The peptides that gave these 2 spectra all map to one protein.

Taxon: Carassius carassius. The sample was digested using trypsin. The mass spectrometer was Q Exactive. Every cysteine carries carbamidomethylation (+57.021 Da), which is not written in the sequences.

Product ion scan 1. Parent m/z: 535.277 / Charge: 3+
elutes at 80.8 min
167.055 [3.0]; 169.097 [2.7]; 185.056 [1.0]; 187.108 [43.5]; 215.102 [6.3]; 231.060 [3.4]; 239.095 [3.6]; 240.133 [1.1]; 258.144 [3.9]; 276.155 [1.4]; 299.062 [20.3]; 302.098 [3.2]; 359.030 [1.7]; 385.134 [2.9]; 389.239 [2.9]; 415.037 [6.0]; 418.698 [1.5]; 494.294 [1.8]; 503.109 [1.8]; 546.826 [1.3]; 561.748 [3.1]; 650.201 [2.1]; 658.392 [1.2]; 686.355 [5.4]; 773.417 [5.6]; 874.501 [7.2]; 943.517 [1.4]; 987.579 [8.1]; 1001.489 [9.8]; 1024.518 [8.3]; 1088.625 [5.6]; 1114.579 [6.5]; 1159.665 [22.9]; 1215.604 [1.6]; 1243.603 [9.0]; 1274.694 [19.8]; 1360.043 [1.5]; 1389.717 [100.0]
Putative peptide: DVDDATLSRLELEK (near certain)
Matched peaks: {"y2": 276.16, "y3": 389.24, "y7": 874.50, "y8": 987.58, "y8^2": 494.29, "y9": 1088.63, "y10": 1159.67, "y11": 1274.69, "y12": 1389.72, "b2": 215.10, "y2-H2O": 258.14, "y12-H2O^2": 686.36, "a2": 187.11, "int DD": 231.06, "int DDA": 302.10}

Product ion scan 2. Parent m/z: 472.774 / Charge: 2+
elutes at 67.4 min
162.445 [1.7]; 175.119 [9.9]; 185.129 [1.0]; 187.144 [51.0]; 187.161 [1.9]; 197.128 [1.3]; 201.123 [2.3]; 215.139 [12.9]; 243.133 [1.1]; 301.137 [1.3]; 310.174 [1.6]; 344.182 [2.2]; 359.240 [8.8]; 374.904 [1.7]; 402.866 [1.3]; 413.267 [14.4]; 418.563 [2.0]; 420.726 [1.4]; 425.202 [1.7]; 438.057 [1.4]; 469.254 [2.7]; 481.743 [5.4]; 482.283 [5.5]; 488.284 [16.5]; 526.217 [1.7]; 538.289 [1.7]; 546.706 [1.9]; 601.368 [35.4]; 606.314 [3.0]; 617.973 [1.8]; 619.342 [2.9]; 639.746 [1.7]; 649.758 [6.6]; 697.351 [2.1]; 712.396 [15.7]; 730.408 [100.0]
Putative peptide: TLEIEALR (near certain)
Matched peaks: {"y1": 175.12, "y3": 359.24, "y4": 488.28, "y5": 601.37, "y6": 730.41, "b2": 215.14, "b3": 344.18, "y6-H2O": 712.40, "b2-H2O": 197.13, "a2": 187.14, "int AL": 185.13, "int LE": 243.13}

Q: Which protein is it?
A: Low molecular weight neuronal intermediate filament (neff1, A0A6P6MXY0, Carassius auratus).

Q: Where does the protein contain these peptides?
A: DVDDATLSRLELEK (206-219), TLEIEALR (324-331).

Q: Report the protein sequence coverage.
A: 22/560 residues (4%).